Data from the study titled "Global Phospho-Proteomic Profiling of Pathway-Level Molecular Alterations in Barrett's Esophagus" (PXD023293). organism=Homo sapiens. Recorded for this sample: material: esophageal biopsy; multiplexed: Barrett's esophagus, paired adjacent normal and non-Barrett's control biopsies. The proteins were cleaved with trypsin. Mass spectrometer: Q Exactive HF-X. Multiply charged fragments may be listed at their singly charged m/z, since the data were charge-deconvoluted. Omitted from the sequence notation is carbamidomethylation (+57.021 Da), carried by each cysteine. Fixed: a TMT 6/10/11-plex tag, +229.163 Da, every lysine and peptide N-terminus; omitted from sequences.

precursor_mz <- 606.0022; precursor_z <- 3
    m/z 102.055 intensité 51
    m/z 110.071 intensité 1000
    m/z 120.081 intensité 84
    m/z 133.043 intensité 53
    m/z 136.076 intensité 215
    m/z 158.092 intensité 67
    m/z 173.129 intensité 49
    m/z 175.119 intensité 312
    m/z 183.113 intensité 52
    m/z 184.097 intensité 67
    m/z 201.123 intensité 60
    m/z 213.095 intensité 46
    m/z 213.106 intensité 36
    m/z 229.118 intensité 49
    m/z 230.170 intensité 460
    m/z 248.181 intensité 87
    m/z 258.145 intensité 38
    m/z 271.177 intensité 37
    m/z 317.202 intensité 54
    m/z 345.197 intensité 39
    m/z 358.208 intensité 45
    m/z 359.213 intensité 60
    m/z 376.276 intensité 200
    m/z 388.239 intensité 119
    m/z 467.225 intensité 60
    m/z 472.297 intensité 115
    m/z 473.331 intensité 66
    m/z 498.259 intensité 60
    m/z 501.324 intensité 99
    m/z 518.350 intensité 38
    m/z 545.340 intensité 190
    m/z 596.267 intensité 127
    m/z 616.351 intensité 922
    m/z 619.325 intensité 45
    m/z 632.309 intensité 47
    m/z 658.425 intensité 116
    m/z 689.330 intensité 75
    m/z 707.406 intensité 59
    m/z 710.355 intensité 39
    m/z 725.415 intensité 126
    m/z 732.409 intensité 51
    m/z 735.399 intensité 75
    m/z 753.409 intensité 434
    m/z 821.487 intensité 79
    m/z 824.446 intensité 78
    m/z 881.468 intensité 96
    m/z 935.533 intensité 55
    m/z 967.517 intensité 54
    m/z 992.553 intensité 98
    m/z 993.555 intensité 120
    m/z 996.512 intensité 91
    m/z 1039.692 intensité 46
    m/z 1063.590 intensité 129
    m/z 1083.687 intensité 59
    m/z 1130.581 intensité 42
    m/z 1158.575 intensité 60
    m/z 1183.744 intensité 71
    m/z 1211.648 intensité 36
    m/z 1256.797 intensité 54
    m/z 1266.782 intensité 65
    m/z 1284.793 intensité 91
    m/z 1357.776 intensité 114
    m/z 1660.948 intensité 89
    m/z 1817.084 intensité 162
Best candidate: SAIDHAGNYIGISLR
Probability: 0.99
Formula: C77[13C]4H131N22[15N]O24; Calculated monoisotopic mass: 1814.9842 Da; Backbone bonds with an ion: 11 of 14; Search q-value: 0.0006; From protein: DnaJ homolog subfamily C member 13 (DNAJC13, O75165)
Ions assigned: 110.071 [immonium H]; 136.076 [immonium Y]; 158.092 [y1-NH3]; 173.129 [internal IS-CO]; 175.119 [y1]; 183.113 [internal IS-H2O]; 201.123 [internal IS]; 229.118 [internal ID]; 230.170 [intact tag]; 258.145 [internal GIS]; 271.177 [y2-NH3]; 317.202 [b1]; 358.208 [y3-NH3]; 388.239 [b2]; 473.331 [a3]; 498.259 [b8++]; 501.324 [b3]; 545.340 [y5]; 616.351 [b4]; 658.425 [y6]; 725.415 [a5]; 735.399 [b5-H2O]; 753.409 [b5]; 821.487 [y7]; 824.446 [b6]; 881.468 [b7]; 935.533 [y8]; 992.553 [y9]; 993.555 [y9 M+1]; 1063.590 [y10]; 1130.581 [a9]; 1158.575 [b9]